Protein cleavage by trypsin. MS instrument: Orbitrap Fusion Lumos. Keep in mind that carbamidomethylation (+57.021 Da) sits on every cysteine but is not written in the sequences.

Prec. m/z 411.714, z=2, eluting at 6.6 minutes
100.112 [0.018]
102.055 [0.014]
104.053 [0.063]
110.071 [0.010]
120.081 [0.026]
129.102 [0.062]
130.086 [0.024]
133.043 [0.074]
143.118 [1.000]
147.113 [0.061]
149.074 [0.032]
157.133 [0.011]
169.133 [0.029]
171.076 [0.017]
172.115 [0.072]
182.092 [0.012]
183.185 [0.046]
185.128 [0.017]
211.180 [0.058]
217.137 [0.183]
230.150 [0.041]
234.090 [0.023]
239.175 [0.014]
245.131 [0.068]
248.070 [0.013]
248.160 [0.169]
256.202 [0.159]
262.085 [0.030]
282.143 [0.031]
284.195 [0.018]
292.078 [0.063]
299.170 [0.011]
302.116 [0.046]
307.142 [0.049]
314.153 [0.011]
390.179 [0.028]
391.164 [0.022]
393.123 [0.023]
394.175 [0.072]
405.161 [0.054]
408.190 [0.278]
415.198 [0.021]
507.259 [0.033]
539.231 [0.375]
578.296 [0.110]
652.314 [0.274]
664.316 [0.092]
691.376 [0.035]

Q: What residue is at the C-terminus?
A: Residue: lysine (K).

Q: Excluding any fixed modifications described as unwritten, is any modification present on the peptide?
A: None to report.

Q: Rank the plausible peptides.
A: MLALSCK
Confidence in the match: 0.99

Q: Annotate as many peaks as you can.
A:
| m/z | ion |
|---|---|
| 147.113 | y1 |
| 307.142 | y2 |
| 394.175 | y3 |
| 507.259 | y4 |
| 578.296 | y5 |
| 691.376 | y6 |
| 245.131 | b2 |
| 129.102 | y1-H2O |
| 130.086 | y1-NH3 |
| 217.137 | a2 |
| 104.053 | immonium M |
| 133.043 | immonium C(cam) |

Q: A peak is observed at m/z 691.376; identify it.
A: m/z 691.376 represents y6, namely the last 6 residues (LALSCK), charge 1+.